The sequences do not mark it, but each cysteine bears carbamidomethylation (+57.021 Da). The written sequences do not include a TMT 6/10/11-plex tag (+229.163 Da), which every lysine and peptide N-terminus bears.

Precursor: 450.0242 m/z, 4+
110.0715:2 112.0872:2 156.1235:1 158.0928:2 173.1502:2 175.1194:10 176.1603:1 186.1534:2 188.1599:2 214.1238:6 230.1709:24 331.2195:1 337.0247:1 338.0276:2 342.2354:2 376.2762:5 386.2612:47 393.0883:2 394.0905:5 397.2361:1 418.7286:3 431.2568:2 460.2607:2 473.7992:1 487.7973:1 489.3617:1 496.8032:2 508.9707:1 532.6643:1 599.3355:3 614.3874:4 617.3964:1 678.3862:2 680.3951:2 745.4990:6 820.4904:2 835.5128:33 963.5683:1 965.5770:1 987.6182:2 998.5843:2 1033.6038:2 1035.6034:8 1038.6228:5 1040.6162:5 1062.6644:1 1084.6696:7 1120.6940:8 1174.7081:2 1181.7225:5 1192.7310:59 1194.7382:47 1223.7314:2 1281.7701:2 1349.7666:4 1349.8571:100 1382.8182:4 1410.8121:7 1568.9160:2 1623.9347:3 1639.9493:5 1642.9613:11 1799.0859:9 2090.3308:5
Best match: TERPPNKEIVR
Estimated confidence: 0.90
Other possibilities: none
PTMs: only the fixed ones
Molecular formula: C73[13C]8H139N21[15N]2O22
Calculated monoisotopic mass: 1796.0674 Da
Backbone bonds with an ion: 8 of 10
Ions assigned: [(112.0872, "R-NH3 immonium"), (158.0928, "y1-NH3+"), (175.1194, "y1+"), (230.1709, "whole tag"), (331.2195, "b1+"), (460.2607, "b2+"), (599.3355, "b3-NH3+"), (987.6182, "y6+"), (1084.6696, "y7+"), (1181.7225, "y8+"), (1281.7701, "b7+"), (1382.8182, "a8+"), (1410.8121, "b8+")]

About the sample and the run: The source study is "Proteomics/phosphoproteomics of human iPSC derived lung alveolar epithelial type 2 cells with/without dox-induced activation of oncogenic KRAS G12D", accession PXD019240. In terms of species, the sample is from Homo sapiens. Enzymatic digestion was performed using trypsin. Recorded on Q Exactive HF-X. These are deconvoluted peaks, so an ion of higher charge, the precursor included, can appear at its 1+ m/z.